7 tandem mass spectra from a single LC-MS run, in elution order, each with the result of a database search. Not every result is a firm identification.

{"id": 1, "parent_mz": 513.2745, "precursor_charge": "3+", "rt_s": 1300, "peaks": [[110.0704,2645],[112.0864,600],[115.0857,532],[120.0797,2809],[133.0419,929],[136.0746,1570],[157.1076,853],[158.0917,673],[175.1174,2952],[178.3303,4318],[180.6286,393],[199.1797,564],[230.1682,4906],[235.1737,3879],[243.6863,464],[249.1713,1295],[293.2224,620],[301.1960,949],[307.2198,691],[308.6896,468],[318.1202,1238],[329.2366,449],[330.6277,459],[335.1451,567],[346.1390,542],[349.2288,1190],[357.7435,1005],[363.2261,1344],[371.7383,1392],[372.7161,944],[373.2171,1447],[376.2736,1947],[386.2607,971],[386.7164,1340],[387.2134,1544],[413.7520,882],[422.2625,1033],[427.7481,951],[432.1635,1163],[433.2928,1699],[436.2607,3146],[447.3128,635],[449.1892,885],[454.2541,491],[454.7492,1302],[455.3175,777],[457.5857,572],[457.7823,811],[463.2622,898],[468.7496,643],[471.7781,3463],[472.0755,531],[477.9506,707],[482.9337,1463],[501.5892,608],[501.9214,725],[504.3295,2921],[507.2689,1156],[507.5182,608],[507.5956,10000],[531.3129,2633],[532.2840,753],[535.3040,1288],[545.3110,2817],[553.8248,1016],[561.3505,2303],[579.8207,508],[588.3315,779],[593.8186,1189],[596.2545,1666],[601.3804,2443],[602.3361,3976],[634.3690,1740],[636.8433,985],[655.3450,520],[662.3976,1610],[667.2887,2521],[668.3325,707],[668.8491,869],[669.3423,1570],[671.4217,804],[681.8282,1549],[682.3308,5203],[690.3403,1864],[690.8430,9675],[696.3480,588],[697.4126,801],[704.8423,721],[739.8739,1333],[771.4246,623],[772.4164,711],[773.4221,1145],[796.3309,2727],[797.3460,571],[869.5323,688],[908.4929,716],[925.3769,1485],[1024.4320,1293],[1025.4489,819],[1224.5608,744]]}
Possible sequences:
1. RK[TMT6plex]VEEAFNC[Carbamidomethyl]R, probability 0.99
Fragment matches:
- p-NH3+++, 507.5956
- cleaved tag, 230.1682
- b8++, 602.3361
- b6++, 471.7781
- b5++, 436.2607
- y1, 175.1174
- b7++, 545.3110
- immonium F, 120.0797
- y6, 796.3309
- y5, 667.2887
- y4, 596.2545
- y7, 925.3769
- b4++, 371.7383
- b4-NH3++, 363.2261
- b2-NH3++, 249.1713
- y8, 1024.4320
- y2-NH3, 318.1202
- b8-NH3++, 593.8186
- y3-NH3, 432.1635
- p-H2O+++, 507.2689
- b5-NH3++, 427.7481
- immonium C(cam), 133.0419
- b6-NH3++, 463.2622
- y3, 449.1892
- y1-H2O, 157.1076
- b3++, 307.2198
- y1-NH3, 158.0917
- immonium R-NH3, 112.0864
- y2, 335.1451

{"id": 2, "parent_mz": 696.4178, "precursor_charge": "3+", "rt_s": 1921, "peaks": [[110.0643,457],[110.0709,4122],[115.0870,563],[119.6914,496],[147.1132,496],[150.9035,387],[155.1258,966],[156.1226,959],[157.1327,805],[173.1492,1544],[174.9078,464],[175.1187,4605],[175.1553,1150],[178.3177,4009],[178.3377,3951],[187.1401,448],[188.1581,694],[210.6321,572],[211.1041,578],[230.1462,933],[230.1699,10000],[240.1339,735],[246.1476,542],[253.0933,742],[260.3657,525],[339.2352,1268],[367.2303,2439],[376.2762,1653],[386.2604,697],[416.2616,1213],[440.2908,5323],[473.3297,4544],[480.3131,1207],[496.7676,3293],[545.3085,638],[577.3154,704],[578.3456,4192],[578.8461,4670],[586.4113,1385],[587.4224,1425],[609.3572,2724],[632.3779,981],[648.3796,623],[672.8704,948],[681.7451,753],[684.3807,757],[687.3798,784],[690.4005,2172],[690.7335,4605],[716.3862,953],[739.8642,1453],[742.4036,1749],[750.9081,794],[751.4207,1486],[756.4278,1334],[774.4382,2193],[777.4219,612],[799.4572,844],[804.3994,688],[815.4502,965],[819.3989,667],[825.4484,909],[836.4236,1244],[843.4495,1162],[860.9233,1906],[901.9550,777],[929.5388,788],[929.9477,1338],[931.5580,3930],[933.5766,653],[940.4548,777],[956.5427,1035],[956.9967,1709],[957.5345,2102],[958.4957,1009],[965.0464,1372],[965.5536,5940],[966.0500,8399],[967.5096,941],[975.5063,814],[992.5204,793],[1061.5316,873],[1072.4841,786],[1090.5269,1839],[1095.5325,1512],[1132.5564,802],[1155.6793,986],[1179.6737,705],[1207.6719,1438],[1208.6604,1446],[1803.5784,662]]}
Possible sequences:
1. [TMT6plex]-K[TMT6plex]QTDFEHRIPK[TMT6plex] at M+1, probability 0.99
Fragment matches:
- cleaved tag, 230.1699
- y5++, 440.2908
- y7++ isotope, 578.8461
- p-NH3+++ isotope, 690.7335
- y2, 473.3297
- y7++, 578.3456
- immonium H, 110.0709
- b4, 931.5580
- p-NH3+++, 690.4005
- b8-NH3++, 742.4036
- y1, 376.2762
- b6, 1207.6719
- b1, 587.4224
- y3, 586.4113
- y7, 1155.6793
- b7++, 672.8704
- b8++, 750.9081
- a6, 1179.6737

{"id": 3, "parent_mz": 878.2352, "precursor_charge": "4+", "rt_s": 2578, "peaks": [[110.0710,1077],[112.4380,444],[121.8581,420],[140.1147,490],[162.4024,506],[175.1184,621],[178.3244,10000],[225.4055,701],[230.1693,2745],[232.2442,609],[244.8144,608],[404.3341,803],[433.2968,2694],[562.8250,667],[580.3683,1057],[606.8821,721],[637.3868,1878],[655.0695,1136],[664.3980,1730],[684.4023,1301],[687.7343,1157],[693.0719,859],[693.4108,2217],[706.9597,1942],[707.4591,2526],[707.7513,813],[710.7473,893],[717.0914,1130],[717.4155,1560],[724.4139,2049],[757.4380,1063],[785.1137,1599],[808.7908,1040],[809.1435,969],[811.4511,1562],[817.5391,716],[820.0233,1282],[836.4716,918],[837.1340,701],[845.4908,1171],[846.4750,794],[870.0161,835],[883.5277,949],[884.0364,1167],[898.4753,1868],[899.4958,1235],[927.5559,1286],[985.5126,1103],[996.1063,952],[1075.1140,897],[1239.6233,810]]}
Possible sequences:
1. [TMT6plex]-K[TMT6plex]EEPK[TMT6plex]LPQQSHSAFGATSSSSGFGK[TMT6plex] at M+1, probability 0.75
2. [TMT6plex]-K[TMT6plex]EEPK[TMT6plex]LPQQ[Deamidated]SHSAFGATSSSSGFGK[TMT6plex], probability 0.05
3. [TMT6plex]-K[TMT6plex]EEPK[TMT6plex]LPQ[Deamidated]QSHSAFGATSSSSGFGK[TMT6plex], probability 0.05
The extra dalton could be deamidation or an isotope peak.
Fragment matches, taking the likeliest candidate:
- cleaved tag, 230.1693
- y2, 433.2968
- b6++ isotope, 707.4591
- b12+++ isotope, 693.4108
- y5, 724.4139
- b6++, 706.9597
- y4, 637.3868
- y7, 898.4753
- y6, 811.4511
- b9++ isotope, 884.0364
- y8, 985.5126
- immonium H, 110.0710
- y3, 580.3683
- b9++, 883.5277
- b12+++, 693.0719

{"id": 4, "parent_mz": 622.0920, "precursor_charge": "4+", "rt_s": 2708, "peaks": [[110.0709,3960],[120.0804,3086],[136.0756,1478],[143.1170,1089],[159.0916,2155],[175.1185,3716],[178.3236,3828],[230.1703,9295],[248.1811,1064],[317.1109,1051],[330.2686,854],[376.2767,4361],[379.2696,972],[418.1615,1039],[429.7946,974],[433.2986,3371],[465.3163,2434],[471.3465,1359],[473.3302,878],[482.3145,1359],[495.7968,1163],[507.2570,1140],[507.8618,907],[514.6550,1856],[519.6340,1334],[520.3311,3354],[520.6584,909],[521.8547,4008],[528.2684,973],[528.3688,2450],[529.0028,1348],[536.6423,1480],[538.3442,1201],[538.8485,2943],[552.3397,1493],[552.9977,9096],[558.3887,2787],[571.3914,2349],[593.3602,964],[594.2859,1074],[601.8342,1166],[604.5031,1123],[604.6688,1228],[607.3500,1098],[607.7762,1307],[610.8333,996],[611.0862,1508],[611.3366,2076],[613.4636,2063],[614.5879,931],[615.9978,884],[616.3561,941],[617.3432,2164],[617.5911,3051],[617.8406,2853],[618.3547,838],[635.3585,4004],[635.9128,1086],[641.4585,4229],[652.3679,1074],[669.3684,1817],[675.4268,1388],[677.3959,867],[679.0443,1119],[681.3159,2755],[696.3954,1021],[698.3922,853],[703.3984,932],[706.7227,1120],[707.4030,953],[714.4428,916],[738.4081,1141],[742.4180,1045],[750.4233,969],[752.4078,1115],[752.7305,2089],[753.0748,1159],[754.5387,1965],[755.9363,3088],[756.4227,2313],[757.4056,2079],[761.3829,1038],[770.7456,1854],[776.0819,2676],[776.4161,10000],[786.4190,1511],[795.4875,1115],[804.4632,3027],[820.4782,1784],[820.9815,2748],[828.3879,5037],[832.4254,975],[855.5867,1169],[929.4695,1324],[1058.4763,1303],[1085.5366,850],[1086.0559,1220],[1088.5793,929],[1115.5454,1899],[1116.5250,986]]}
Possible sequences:
1. [TMT6plex]-GLK[TMT6plex]TALVERDDFSSGTSSR at M+1, probability 0.99
Fragment matches:
- cleaved tag, 230.1703
- b11+++, 552.9977
- y8, 828.3879
- b6++, 521.8547
- y1, 175.1185
- immonium F, 120.0804
- p-NH3++++, 617.5911
- p-NH3++++ isotope, 617.8406
- y7, 681.3159
- b11-NH3++ isotope, 820.9815
- b5++, 465.3163
- b7++, 571.3914
- p-H2O++++, 617.3432
- b10+++, 514.6550
- b18+++, 770.7456
- b11-NH3++, 820.4782
- y11++, 607.7762
- y5, 507.2570
- b15+++, 679.0443
- b8++, 635.9128
- y6, 594.2859
- b4++, 429.7946
- b3++, 379.2696

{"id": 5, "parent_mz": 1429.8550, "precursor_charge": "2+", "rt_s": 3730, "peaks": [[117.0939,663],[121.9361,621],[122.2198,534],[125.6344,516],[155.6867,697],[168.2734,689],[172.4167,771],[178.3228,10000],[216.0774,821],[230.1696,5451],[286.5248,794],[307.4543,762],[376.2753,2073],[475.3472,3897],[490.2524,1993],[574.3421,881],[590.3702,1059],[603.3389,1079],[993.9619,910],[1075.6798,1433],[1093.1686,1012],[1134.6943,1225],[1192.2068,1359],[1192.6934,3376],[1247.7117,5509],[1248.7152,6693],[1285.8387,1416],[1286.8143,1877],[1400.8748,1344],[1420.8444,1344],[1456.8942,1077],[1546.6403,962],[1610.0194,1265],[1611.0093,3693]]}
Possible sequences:
1. [TMT6plex]-MEIATK[TMT6plex]DPLNPIK[TMT6plex]QDVK[TMT6plex] at M+2, probability 0.95
Fragment matches:
- b7 isotope, 1248.7152
- b7, 1247.7117
- cleaved tag, 230.1696
- y2, 475.3472
- y10 isotope, 1611.0093
- y1, 376.2753
- b2, 490.2524
- y5, 1075.6798
- y7, 1285.8387
- y10, 1610.0194
- b3, 603.3389
- y3, 590.3702
- int(TK[TMT6plex]D), 574.3421

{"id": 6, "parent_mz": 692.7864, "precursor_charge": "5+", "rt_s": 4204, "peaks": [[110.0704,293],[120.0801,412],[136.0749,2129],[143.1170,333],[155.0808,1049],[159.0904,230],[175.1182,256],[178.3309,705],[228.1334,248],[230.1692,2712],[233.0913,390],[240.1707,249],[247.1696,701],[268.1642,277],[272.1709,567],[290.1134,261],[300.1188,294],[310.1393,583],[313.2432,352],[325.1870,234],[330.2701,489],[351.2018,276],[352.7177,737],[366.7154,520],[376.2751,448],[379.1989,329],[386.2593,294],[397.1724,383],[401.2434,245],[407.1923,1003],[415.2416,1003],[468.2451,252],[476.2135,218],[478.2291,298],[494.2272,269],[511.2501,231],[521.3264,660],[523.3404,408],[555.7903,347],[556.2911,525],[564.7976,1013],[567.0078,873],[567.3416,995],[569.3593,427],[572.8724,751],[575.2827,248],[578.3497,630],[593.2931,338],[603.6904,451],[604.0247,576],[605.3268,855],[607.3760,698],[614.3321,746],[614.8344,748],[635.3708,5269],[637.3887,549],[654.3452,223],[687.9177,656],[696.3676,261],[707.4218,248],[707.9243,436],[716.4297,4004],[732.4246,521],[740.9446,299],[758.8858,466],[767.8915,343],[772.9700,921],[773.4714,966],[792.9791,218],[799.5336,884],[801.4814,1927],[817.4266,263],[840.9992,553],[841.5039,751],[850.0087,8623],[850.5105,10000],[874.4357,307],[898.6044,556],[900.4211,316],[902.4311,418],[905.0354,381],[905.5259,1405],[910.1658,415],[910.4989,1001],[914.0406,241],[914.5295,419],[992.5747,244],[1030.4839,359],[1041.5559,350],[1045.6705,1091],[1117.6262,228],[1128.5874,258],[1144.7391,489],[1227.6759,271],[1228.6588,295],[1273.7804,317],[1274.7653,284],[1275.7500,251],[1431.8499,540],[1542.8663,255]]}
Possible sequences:
1. K[TMT6plex]YGGPPPDSVYSGVQPGIGTEVFVGK[TMT6plex]IPR, probability 0.98
Fragment matches:
- y14++ isotope, 850.5105
- y14++, 850.0087
- b4, 635.3708
- y11++, 716.4297
- cleaved tag, 230.1692
- immonium Y, 136.0749
- y13++, 801.4814
- y15-NH3++, 905.5259
- y7, 1045.6705
- int(GP), 155.0808
- b9++, 564.7976
- int(PPPD), 407.1923
- b6++, 415.2416
- y24+++ isotope, 910.4989
- y14+++ isotope, 567.3416
- y12++ isotope, 773.4714
- y12++, 772.9700
- y5, 799.5336
- y14+++, 567.0078
- b10-H2O++, 605.3268
- y8++, 572.8724
- y14-H2O++ isotope, 841.5039
- b10++ isotope, 614.8344
- b10++, 614.3321
- a4, 607.3760
- b2, 521.3264
- y10++, 687.9177
- b3, 578.3497
- int(PPD), 310.1393
- y2, 272.1709
- y6, 898.6044
- y14-H2O++, 840.9992
- y9++, 637.3887
- y11, 1431.8499
- b5, 732.4246
- b5++, 366.7154
- a1, 330.2701
- y8, 1144.7391
- b13-H2O++, 758.8858
- y24+++, 910.1658
- immonium F, 120.0801
- y7++, 523.3404
- int(PPDS), 397.1724
- y15-H2O++, 905.0354
- b8, 1041.5559
- b9-H2O++, 555.7903
- b13++, 767.8915
- int(PPPDSV), 593.2931
- y9, 1273.7804
- int(PDS), 300.1188
- int(PGI), 268.1642
- int(PPPDS), 494.2272
- b14++, 817.4266
- b9, 1128.5874
- y1, 175.1182
- int(VQ), 228.1334
- y11-H2O++, 707.4218
- y15++, 914.0406
- int(VQP), 325.1870

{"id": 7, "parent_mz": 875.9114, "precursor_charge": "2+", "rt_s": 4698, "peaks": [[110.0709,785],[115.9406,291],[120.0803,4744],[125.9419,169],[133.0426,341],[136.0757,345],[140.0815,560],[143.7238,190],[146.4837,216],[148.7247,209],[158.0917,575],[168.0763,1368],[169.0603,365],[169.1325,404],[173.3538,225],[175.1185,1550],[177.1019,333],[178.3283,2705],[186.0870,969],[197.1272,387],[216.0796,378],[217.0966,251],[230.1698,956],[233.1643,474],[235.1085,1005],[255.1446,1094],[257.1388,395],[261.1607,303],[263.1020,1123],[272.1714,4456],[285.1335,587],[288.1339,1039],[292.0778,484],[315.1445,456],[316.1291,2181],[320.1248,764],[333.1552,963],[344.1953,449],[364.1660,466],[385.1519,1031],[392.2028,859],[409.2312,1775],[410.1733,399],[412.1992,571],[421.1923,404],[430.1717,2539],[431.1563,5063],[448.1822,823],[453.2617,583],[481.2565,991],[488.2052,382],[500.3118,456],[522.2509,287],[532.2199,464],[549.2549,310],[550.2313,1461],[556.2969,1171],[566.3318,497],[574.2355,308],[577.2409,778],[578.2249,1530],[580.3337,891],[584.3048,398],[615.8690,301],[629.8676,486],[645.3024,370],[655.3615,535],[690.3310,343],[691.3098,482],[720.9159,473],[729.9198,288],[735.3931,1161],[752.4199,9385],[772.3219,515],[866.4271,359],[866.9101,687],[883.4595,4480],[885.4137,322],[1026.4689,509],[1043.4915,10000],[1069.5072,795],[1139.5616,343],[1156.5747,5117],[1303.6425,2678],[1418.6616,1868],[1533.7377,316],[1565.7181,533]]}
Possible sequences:
1. QGFDFLC[Carbamidomethyl]MPVFHPR, probability 0.99
Fragment matches:
- y8, 1043.4915
- y6, 752.4199
- y9, 1156.5747
- b4-NH3, 431.1563
- immonium F, 120.0803
- y7, 883.4595
- y2, 272.1714
- y10, 1303.6425
- b4-H2O, 430.1717
- b3-NH3, 316.1291
- y11, 1418.6616
- y3, 409.2312
- y1, 175.1185
- b5-NH3, 578.2249
- b2-H2O, 168.0763
- y4, 556.2969
- y6-NH3, 735.3931
- int(FD), 263.1020
- y2-NH3, 255.1446
- int(FD-CO), 235.1085
- int(PVFH), 481.2565
- b2, 186.0870
- b3, 333.1552
- y3-NH3, 392.2028
- b4, 448.1822
- immonium H, 110.0709
- b5-H2O, 577.2409
- int(GFD), 320.1248
- p-H2O++, 866.9101
- int(FH), 285.1335
- a2, 158.0917
- y5, 655.3615
- y8-NH3, 1026.4689
- int(C[Carbamidomethyl]M), 292.0778
- b6-NH3, 691.3098
- int(FL-CO), 233.1643
- b3-H2O, 315.1445
- int(PVF), 344.1953
- int(PV-CO), 169.1325
- int(FLC[Carbamidomethyl]), 421.1923
- int(FDF), 410.1733
- int(FH-CO), 257.1388
- int(PV), 197.1272
- b2-NH3, 169.0603
- y7-NH3, 866.4271
- immonium C(cam), 133.0426
- int(FL), 261.1607
- y8++, 522.2509

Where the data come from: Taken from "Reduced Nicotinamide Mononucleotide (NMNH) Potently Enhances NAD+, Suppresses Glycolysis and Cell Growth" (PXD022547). Sample from Homo sapiens. The study tests whether reduced nicotinamide mononucleotide (NMNH) raises NAD+ and NADH more strongly than NMN and how it affects glycolysis, the TCA cycle and cell growth. Proteomics of human cultured cells treated with NMNH or control used TMT sixplex labelling, so each run holds a mix of conditions, apparently split into HPLC fractions. The sample: material: cultured cells. The proteins underwent trypsin digestion. Spectra from Orbitrap Fusion Lumos, fragmentation method HCD.